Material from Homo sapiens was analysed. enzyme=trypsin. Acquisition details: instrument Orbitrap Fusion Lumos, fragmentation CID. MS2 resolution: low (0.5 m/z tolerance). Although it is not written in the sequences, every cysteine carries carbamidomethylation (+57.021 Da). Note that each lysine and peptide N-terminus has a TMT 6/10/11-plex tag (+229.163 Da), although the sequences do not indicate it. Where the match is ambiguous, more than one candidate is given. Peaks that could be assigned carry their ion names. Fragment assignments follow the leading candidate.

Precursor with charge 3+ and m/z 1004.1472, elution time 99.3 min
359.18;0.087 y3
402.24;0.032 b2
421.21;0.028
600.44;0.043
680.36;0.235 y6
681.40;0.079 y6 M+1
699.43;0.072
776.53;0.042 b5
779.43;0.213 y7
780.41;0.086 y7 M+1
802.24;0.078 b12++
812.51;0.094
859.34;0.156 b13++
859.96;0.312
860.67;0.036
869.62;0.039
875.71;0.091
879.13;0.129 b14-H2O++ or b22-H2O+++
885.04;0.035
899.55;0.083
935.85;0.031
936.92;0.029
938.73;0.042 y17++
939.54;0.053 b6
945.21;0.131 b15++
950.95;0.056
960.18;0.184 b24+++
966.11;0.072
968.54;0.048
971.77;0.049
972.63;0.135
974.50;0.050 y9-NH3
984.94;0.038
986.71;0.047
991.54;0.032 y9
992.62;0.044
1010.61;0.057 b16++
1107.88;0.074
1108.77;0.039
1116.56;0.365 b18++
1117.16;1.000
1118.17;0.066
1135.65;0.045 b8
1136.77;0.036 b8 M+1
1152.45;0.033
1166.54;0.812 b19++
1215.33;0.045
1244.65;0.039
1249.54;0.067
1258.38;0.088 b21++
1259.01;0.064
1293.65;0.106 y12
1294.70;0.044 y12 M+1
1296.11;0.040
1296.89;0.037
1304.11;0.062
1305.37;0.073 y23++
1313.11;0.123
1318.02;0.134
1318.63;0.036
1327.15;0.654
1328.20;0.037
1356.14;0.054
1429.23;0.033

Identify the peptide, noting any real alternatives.
  ATPYNYPVPVRDDGNMPDVPSHPQD (prob. 0.99)

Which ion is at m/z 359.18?
It is y3 at m/z 359.18: the last 3 residues (PQD), charge 1+.

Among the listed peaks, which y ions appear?
y3, y6, y7, y9, y12, y17 and y23.